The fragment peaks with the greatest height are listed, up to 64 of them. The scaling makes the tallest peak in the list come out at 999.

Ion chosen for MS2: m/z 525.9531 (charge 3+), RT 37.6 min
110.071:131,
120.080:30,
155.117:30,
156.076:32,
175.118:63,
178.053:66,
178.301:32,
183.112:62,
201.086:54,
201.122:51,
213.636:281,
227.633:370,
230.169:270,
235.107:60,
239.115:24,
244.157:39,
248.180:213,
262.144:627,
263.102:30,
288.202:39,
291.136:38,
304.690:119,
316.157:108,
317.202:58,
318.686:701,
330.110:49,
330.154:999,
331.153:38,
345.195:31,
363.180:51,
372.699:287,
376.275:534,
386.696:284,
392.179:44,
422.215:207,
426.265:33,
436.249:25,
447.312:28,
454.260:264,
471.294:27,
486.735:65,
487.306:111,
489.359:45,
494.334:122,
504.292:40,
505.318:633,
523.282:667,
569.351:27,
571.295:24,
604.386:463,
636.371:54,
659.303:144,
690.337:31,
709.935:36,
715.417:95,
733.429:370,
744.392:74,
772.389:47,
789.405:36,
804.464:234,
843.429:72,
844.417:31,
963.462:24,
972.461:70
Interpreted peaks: 230.17 = cleaved tag, 239.12 = b2-H2O, 244.16 = y2-H2O(2+), 316.16 = a3, 376.28 = y1, 487.31 = y2-H2O, 505.32 = y2, 604.39 = y3, 659.30 = b6, 715.42 = y4-H2O, 733.43 = y4, 744.39 = a7, 772.39 = b7, 804.46 = y5, 843.43 = b8, 972.46 = b9
Candidate sequences:
#1 QQSVESLAEVEK[+229.1629] [35%]
#2 QQSVESLAEEVK[+229.1629] [30%]
The order of two neighbouring residues is in doubt.
Neutral mass: 1574.837 Da

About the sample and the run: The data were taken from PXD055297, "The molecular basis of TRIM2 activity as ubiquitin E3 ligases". Organisms in this study: Homo sapiens and Mus musculus. Sample conditions: method: TMT isobaric labelling, high pH reversed-phase fractionation, nanoLC-MS/MS DDA; fraction: fraction 7. For digestion, trypsin was used. The experiment used HCD for fragmentation.